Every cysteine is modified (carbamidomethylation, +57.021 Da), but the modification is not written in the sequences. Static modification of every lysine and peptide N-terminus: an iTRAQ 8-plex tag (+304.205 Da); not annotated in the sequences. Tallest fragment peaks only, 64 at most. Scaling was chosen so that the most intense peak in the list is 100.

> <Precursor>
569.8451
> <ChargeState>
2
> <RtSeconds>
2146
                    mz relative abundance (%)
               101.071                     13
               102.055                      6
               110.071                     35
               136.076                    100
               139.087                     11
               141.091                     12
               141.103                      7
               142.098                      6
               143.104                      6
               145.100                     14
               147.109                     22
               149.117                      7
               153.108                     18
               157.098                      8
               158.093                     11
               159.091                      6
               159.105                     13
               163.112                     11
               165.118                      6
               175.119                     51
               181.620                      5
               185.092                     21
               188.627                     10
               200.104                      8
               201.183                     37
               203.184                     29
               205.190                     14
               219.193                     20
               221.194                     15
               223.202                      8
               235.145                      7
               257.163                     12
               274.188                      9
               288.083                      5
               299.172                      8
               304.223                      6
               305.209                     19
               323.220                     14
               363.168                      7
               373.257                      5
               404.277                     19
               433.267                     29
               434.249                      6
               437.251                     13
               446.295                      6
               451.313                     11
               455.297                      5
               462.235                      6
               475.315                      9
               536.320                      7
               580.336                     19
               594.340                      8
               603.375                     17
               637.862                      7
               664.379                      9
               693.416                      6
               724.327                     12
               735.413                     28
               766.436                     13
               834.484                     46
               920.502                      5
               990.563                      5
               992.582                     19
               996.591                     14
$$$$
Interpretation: VAQYVVR (99%)
Molecular formula: C45[13C]7H87N14[15N]O13
Theoretical neutral mass: 1137.6813 Da
Mass error: -5.0 ppm
Matched intensity: 34%
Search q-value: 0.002
Order taken from the database: none
Matched peaks:
101.071,imm(Q)
136.076,imm(Y)
158.093,y(1)-17
175.119,y(1)
257.163,y(2)-17
274.188,y(2)
363.168,int(AQY)
373.257,y(3)
404.277,b(1)
462.235,int(AQYV)
475.315,b(2)
536.320,y(4)
603.375,b(3)
664.379,y(5)
735.413,y(6)
766.436,b(4)

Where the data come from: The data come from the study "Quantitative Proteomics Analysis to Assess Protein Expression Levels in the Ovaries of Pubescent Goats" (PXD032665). The sample material stems from Capra hircus. Sample conditions: strain: Anhui white goat; material: ovary; itraq mix: prepubertal and pubertal ovaries. Digest: trypsin. The instrument was Q Exactive HF.